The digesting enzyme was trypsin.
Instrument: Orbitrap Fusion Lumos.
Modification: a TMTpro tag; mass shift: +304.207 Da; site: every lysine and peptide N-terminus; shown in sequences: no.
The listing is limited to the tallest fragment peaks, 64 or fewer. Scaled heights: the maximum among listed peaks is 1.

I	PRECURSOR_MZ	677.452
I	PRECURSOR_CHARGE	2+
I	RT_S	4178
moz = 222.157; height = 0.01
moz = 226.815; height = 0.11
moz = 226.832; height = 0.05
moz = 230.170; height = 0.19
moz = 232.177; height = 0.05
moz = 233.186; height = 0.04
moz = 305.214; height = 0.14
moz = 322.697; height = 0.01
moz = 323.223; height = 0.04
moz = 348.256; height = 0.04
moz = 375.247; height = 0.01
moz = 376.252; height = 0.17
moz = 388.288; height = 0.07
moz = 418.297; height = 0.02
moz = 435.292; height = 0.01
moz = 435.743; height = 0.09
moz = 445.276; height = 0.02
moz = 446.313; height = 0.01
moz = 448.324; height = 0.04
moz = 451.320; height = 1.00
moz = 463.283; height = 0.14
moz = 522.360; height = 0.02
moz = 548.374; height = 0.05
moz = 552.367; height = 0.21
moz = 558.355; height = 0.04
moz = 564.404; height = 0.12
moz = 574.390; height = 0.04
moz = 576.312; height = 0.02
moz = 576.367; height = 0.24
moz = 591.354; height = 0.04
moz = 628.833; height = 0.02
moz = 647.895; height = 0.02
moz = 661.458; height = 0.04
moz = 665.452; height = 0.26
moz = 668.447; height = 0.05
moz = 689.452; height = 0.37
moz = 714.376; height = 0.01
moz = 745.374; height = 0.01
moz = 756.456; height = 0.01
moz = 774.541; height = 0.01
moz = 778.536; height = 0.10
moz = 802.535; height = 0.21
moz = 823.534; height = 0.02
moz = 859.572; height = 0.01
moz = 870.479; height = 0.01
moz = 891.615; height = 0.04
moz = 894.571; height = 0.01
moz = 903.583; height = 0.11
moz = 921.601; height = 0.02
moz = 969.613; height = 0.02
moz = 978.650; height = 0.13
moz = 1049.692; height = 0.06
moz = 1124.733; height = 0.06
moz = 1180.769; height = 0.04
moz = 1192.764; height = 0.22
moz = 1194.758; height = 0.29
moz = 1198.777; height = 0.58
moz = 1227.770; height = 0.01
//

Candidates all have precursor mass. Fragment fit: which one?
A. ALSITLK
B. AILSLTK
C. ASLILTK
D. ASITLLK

ASLILTK, choice C.

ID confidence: good
Assignments: 305.214: intact tag, 348.256: a1, 376.252: b1, 435.292: a2, 445.276: b2-18, 446.313: y5(2+), 451.320: y1, 463.283: b2, 548.374: a3, 552.367: y2, 558.355: b3-18, 576.367: b3, 661.458: a4, 665.452: y3, 668.447: p-18(2+), 689.452: b4, 774.541: a5, 778.536: y4, 802.535: b5, 891.615: y5, 903.583: b6, 978.650: y6